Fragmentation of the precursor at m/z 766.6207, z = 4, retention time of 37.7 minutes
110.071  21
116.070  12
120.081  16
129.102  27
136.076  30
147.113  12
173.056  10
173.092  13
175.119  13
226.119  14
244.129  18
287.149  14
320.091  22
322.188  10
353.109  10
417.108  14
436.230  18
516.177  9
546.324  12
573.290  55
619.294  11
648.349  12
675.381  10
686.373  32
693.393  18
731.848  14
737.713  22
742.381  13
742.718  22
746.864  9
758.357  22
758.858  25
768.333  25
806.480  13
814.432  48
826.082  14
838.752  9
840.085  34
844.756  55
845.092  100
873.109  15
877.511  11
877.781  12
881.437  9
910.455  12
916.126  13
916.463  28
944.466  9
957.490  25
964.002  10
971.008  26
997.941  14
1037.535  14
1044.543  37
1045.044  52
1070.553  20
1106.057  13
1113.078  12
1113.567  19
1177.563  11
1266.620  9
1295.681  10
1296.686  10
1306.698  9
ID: NGM[Oxidation]NVGSYHFYRPQTPQLE[Methyl]QLHNFR
How sure: 0.90
Chemical formula: C136H199N41O39S
Theoretical neutral mass: 3062.4570 Da
Error: -1.1 ppm
Explained intensity: 54%
Backbone bonds with an ion: 13 of 24
Explained peaks: 110.07 (Imm-H), 120.08 (Imm-F), 136.08 (Imm-Y), 175.12 (y1), 226.12 (internal VGS-18), 244.13 (internal VGS), 287.15 (y4^2), 322.19 (y2), 436.23 (y3), 573.29 (y4), 648.35 (y10^2), 686.37 (y5), 742.38 (y17^3), 742.72 (y17^3 13C), 814.43 (y6), 844.76 (y20^3), 845.09 (y20^3 13C), 877.78 (y21^3), 957.49 (y7), 971.01 (y15^2), 1044.54 (y16^2), 1045.04 (y16^2 13C), 1113.08 (y17^2), 1266.62 (y20^2), 1295.68 (y10), 1296.69 (y10 13C)

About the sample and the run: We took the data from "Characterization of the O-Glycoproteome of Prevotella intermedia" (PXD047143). Sample from Prevotella intermedia ATCC 25611 = DSM 20706. Sample details: strain: ATCC 25611. The peptides result from digestion with trypsin. Instrument: Orbitrap Fusion Lumos.